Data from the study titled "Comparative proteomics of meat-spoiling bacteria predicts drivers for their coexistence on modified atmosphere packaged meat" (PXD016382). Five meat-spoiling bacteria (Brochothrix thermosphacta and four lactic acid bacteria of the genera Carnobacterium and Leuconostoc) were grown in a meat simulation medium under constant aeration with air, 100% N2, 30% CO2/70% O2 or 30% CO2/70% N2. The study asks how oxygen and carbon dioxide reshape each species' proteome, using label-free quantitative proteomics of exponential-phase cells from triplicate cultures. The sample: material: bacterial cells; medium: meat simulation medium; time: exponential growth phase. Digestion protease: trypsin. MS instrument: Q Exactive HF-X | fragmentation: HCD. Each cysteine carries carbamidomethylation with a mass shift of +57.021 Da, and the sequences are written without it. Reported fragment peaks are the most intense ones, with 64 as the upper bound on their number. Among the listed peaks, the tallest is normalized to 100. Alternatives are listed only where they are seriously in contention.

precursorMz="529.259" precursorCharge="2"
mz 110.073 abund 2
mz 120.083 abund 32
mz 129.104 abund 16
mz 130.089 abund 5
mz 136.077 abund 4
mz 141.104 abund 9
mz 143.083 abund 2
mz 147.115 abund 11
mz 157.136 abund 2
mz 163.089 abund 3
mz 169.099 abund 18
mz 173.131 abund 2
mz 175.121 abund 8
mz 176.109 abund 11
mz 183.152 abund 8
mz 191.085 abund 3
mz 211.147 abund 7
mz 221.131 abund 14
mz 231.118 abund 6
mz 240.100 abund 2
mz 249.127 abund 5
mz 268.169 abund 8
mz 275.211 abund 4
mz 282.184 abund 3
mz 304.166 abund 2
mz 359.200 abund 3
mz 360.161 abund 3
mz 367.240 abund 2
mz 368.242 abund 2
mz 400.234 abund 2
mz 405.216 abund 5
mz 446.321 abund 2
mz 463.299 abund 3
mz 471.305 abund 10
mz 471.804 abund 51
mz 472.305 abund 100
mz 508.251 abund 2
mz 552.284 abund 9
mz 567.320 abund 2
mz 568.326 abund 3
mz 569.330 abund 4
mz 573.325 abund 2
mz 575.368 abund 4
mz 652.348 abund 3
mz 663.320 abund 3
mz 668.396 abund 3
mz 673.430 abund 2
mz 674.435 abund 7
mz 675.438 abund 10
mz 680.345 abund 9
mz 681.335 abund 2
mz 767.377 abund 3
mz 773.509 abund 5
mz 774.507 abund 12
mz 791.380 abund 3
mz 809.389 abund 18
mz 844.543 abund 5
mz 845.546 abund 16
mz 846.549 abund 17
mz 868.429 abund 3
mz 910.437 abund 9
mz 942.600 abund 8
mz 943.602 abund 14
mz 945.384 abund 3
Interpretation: FTEQFTER (confidence 0.99)
PTMs: none; Molecular formula: C47H68N12O16; Calculated mass: 1056.4876 Da; Bonds covered: 7 of 7; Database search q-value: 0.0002; Measured neutral mass: 1056.503 Da; Order not fixed by the main ion series: none
What each peak is:
ion	m/z
Imm-F	120.083
y6	809.389
a2	221.131
y5	680.345
y4	552.284
y7	910.437
y1	175.121
b2-H2O	231.118
b2	249.127
y3	405.216
y6-H2O	791.380
y5-NH3	663.320
b3-H2O	360.161
y2	304.166